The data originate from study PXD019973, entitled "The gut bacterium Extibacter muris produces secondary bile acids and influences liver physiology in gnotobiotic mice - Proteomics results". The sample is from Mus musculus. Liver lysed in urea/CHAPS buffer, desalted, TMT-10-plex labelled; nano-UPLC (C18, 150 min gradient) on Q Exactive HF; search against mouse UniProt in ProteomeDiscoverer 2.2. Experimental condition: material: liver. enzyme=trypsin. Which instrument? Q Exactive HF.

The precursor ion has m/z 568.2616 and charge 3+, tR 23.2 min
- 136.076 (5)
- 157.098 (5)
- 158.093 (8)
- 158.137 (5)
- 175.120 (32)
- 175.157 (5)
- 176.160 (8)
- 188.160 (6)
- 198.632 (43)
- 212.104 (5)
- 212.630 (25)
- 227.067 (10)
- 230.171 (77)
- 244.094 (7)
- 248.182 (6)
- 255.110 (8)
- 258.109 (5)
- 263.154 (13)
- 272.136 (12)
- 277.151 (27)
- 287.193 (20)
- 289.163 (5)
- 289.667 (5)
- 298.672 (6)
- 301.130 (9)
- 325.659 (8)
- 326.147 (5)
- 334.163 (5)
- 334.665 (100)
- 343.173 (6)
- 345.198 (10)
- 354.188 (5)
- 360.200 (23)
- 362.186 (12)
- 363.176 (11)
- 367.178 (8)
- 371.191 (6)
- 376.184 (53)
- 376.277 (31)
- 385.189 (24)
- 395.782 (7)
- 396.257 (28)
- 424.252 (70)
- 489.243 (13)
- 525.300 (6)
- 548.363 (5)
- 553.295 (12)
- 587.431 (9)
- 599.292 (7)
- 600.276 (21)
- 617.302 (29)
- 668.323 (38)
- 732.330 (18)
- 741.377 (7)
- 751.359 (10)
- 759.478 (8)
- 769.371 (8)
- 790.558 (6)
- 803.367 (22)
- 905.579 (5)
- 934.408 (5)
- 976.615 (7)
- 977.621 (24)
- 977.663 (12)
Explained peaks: y1 +R (175.120) | y2 +N (289.163) | y3 +A (360.200) | y4 +E (489.243) | y5 +Q (617.302) | y6 +D (732.330) | y7 +A (803.367) | y8 +M (934.408) | b1 +[TMT6plex]-G (287.193) | b2 +H (424.252) | b2++ (212.630) | b3 +E (553.295) | b3++ (277.151) | b4 +D (668.323) | b4++ (334.665) | b5 +T (769.371) | b5++ (385.189) | y1-NH3 (158.093) | y2-NH3 (272.136) | y3-NH3 (343.173) | y5-H2O (599.292) | y5-NH3 (600.276) | b4-H2O++ (325.659) | b5-H2O (751.359) | b5-H2O++ (376.184) | a2 (396.257) | a3 (525.300) | a5 (741.377) | internal-DQ (244.094) | internal-QE (258.109) | intact tag (230.171)
What it could be:
- [TMT6plex]-GHEDTMADQEANR, probability 0.99
Modifications: a TMT 6/10/11-plex tag on the N-terminus
Formula: C64[13C]4H108N21[15N]O27S
Explained intensity: 70%
Taxon: Mus musculus
Measured neutral mass: 1701.763 Da